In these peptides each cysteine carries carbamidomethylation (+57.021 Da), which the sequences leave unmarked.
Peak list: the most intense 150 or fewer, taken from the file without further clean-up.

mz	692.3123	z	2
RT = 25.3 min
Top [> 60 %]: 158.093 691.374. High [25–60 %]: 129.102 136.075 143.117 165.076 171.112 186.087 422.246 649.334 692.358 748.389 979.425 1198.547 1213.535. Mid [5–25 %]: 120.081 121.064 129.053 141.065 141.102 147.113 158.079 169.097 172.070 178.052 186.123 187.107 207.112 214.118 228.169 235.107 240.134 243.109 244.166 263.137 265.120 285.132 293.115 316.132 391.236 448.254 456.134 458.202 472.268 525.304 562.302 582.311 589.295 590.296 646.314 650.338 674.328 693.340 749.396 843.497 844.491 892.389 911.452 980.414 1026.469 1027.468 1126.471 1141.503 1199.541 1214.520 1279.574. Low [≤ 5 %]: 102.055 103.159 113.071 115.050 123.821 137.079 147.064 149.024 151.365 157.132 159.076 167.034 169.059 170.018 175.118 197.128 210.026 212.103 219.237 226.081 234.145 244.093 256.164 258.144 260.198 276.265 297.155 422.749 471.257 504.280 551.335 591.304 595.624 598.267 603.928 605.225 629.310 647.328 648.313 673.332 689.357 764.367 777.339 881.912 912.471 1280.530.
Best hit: NAGDDYVSNGPFK, probability 0.99
Elemental formula: C60H86N16O22; Error: -0.2 ppm; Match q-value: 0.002; Source protein: Oligopeptide-binding protein OppA (oppA, P24141); Protein positions: 207-219; Organism: Bacillus subtilis; Peptide ends: one end was not made by the enzyme
Peaks accounted for: 120.081: immonium F; 129.102: y1-H2O; 136.075: immonium Y; 137.079: immonium Y iso1; 147.113: y1; 158.093: a2; 169.059: b2-NH3; 186.087: b2; 226.081: b3-NH3; 243.109: b3; 244.093: AGD internal; 391.236: y3; 448.254: y4; 456.134: b5-NH3; 562.302: y5; 649.334: y6; 650.338: y6 iso1; 748.389: y7; 749.396: y7 iso1; 911.452: y8; 1026.469: y9; 1027.468: y9 iso1; 1141.503: y10; 1198.547: y11; 1199.541: y11 iso1

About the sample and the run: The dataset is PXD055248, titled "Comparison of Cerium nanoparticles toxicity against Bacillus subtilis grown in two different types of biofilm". The origin of the sample is Bacillus subtilis. Sample details: strain: NCIB3610. The enzyme used for digestion was trypsin. Data were collected on Q Exactive.